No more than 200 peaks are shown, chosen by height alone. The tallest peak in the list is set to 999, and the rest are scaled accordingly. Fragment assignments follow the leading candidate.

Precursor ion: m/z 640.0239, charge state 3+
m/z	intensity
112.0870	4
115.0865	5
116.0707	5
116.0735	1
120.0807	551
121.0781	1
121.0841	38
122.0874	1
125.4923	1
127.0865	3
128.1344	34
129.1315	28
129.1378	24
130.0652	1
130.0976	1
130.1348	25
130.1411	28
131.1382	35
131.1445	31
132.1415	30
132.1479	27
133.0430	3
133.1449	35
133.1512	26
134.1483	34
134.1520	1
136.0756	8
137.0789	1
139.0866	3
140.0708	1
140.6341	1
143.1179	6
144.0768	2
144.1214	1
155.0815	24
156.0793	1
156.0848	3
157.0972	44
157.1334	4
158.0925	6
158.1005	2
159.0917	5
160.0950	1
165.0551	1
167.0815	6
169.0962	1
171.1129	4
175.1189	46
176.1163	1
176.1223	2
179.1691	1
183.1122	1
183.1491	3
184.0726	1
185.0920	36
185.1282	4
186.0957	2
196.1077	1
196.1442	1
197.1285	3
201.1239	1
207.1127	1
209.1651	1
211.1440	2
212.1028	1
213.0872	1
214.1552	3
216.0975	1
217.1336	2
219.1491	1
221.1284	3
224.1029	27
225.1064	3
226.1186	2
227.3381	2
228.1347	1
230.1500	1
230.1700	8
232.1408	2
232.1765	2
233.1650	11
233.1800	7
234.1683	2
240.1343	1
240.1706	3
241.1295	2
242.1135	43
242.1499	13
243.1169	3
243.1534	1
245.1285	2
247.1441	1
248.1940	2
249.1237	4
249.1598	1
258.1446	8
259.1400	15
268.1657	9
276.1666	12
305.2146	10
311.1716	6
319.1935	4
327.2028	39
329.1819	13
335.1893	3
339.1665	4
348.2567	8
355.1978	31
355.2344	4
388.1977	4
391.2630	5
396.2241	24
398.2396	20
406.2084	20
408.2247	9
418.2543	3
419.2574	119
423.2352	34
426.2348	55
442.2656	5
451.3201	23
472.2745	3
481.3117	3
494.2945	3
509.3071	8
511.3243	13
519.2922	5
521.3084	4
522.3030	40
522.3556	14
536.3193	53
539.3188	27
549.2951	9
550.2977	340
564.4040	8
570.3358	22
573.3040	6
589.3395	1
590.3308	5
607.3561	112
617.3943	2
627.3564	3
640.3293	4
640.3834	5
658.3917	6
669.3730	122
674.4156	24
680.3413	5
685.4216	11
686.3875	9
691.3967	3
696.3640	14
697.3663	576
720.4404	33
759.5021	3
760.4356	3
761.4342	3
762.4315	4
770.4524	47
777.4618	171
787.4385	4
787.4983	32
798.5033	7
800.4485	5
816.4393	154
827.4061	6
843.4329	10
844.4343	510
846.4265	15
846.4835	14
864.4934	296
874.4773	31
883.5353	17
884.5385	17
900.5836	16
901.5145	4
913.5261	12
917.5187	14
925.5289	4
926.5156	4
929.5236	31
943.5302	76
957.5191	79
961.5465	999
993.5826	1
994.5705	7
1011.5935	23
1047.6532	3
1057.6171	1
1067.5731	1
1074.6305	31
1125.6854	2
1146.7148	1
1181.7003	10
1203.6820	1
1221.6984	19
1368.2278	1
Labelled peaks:
112.0870	imm. R-NH3
120.0807	imm. F
121.0841	imm. F iso1
122.0874	imm. F iso2
128.1344	tag reporter
129.1315	tag reporter
129.1378	tag reporter
130.1348	tag reporter
130.1411	tag reporter
131.1382	tag reporter
131.1445	tag reporter
132.1415	tag reporter
132.1479	tag reporter
133.1449	tag reporter
133.1512	tag reporter
134.1483	tag reporter
134.1520	tag reporter
143.1179	int(GL-CO)
144.1214	int(GL-CO) iso1
157.0972	int(PS-CO)
157.1334	int(LA-CO)
158.0925	y1-NH3
158.1005	int(PS-CO) iso1
167.0815	int(PS-H2O)
171.1129	int(GL)
175.1189	y1
176.1223	y1 iso1
183.1491	int(IP-CO)
185.0920	int(PS)
185.1282	int(LA)
186.0957	int(PS) iso1
211.1440	int(IP)
221.1284	int(FT-CO)
224.1029	int(PSG-H2O)
225.1064	int(PSG-H2O) iso1
240.1343	int(SGL-H2O)
242.1135	int(PSG)
242.1499	int(GLA)
243.1169	int(PSG) iso1
243.1534	int(GLA) iso1
249.1237	int(FT)
258.1446	int(SGL)
259.1400	y2-NH3
276.1666	y2
305.2146	whole tag
329.1819	int(SGLA)
355.1978	int(IPSG)
355.2344	int(GLAI)
391.2630	a1
406.2084	y3-NH3
419.2574	b1
423.2352	y3
426.2348	int(PSGLA)
472.2745	y9-H2O 2+
519.2922	y4-NH3
522.3030	a2
536.3193	y4
539.3188	int(PSGLAI)
550.2977	b2
589.3395	y5-H2O
590.3308	y5-NH3
607.3561	y5
669.3730	a3
680.3413	b3-NH3
697.3663	b3
720.4404	y6
760.4356	y7-NH3
761.4342	y7-NH3 iso1
777.4618	y7
816.4393	a4
827.4061	b4-NH3
844.4343	b4
846.4835	y8-H2O
864.4934	y8
929.5236	a5
943.5302	y9-H2O
957.5191	b5
961.5465	y9
1074.6305	y10
1203.6820	y11-H2O
1221.6984	y11
Match: (tmtpro)-NMFFIPSGLAIFTR 0.99
Mods: a TMTpro tag on the N-terminus; Monoisotopic mass: 1917.0507 Da; Error: -0.4 ppm; Bonds covered: 13 of 13; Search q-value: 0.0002; Neutral mass: 1917.050 Da; Order not fixed by the main ion series: none

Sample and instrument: Taxonomy: Rattus norvegicus. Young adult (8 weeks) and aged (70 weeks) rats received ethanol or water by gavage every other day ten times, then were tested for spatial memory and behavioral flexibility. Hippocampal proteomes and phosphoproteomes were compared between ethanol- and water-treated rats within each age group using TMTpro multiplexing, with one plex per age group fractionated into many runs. Sample conditions: material: hippocampus; time: aged (70 weeks old at start); tmt mix: ethanol gavage and water gavage rats; fraction: 7. The digestion used trypsin. Acquired on Q Exactive HF.